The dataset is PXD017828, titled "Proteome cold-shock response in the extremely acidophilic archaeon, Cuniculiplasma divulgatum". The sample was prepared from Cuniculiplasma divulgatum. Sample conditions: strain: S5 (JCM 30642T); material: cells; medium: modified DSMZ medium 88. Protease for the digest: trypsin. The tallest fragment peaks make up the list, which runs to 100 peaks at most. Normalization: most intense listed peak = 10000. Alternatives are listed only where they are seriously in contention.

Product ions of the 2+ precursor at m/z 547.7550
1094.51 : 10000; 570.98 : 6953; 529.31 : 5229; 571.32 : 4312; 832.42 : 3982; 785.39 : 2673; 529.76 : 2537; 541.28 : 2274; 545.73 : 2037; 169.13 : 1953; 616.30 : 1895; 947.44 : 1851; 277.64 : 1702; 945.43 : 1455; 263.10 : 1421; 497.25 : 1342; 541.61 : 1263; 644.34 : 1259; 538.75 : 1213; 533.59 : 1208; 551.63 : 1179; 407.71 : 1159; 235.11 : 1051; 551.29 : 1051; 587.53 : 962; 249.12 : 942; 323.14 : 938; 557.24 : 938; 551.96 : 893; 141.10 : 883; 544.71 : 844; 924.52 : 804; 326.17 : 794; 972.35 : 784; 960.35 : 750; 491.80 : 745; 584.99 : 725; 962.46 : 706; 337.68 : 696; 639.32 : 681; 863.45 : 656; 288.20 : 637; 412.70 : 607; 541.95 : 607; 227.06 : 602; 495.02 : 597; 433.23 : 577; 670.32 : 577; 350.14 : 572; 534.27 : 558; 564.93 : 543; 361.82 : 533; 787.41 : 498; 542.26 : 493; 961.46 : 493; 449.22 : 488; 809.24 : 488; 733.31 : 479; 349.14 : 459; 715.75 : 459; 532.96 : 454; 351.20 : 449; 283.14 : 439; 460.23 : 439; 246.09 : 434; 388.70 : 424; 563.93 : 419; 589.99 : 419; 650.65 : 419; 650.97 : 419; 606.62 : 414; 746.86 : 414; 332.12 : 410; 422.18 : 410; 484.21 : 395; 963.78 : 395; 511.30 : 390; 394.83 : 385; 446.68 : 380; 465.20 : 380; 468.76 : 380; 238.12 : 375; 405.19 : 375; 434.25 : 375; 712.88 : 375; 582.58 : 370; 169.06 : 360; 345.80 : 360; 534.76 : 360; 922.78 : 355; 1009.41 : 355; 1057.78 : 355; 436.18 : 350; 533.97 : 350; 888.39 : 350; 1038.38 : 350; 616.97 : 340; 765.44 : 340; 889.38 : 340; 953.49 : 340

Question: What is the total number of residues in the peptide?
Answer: Its length is 10 residues.

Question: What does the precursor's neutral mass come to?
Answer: It comes to 1093.495 Da, via (m/z − 1.00728) × 2.

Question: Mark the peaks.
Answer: prec (1094.51); y5 (529.31); y8 (832.42); y9 (947.44); b2 (263.10); y6 (644.34); prec-18^2 (538.75); y8-18^2 (407.71); a2 (235.11); b3 (350.14); b3-18 (332.12); y5-18 (511.30)

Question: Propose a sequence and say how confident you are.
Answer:
1) FDSTDPVGTR	good